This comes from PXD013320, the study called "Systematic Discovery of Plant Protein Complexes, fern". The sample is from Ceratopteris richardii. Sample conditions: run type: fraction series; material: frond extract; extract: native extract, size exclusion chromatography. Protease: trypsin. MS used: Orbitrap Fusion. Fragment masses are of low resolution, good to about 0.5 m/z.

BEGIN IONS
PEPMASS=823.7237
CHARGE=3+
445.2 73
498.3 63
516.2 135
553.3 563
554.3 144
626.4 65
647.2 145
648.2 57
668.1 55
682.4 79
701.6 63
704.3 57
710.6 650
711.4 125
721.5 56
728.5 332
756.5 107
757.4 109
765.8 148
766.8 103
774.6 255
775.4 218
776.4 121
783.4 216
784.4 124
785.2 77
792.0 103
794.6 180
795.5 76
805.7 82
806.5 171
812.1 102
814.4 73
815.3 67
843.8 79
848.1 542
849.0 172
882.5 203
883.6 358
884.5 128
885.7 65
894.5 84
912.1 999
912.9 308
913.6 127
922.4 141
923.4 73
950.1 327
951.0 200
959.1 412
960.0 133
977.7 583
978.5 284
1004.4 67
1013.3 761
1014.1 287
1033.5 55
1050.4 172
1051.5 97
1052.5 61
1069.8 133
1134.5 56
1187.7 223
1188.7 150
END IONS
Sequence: DSEIAMGAFQPAHTMVTEPPSPR [0.99]
Elemental formula: C106H165N29O35S2 | Calculated monoisotopic mass: 2468.1464 Da | Error: +1.1 ppm | Share of listed intensity explained: 66% | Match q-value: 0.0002 | Order not fixed by the main ion series: D1-S2, P11-A12, H13-M15, P19-R23
Matched peaks:
553.3: y5
682.4: y6
783.4: y7
882.5: y8
626.4: y11(2+)
710.6: y13(2+)
774.6: y14(2+)
848.1: y15(2+)
883.6: y16(2+)
912.1: y17(2+)
977.7: y18(2+)
1013.3: y19(2+)
1069.8: y20(2+)
756.5: y21(3+)
445.2: b4
516.2: b5
647.2: b6
704.3: b7
922.4: b9
1050.4: b10
794.6: b15(2+)
843.8: b16(2+)
894.5: b17(2+)
959.1: b18(2+)
498.3: b5-H2O
757.4: b8-H2O
1033.5: b10-NH3
950.1: b18-H2O(2+)
554.3: y5 isotope
648.2: b6 isotope
784.4: y7 isotope
923.4: b9 isotope
1051.5: b10 isotope